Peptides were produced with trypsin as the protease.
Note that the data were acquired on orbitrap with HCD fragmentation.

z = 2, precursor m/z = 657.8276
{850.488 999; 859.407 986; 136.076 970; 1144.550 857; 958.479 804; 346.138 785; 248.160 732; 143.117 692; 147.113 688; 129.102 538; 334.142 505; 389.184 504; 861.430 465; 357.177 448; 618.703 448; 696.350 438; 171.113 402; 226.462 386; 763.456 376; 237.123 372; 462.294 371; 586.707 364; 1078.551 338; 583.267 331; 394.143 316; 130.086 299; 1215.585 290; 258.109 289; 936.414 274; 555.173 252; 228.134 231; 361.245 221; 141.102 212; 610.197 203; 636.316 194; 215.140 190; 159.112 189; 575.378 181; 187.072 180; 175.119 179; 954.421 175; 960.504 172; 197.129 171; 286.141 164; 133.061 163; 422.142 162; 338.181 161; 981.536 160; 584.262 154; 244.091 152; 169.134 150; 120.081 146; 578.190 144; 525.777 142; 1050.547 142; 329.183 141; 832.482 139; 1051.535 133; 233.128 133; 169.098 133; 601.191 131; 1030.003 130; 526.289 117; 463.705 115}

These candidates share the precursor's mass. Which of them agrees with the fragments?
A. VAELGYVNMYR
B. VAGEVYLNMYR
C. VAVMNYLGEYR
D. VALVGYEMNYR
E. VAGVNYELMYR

B, peptide VAGEVYLNMYR. Matched fragment ions of the b and y series: 6 for A, 11 for B, 5 for C, 6 for D and 6 for E.

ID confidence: 0.99
Ion assignments:
ion	m/z
y6	859.407
Y immonium	136.076
y9	1144.550
y7	958.479
a2	143.117
b4	357.177
y5	696.350
b2	171.113
y4	583.267
y10	1215.585
internal-AGE	258.109
b3	228.134
y1	175.119
internal-GEV	286.141
y2	338.181
a4	329.183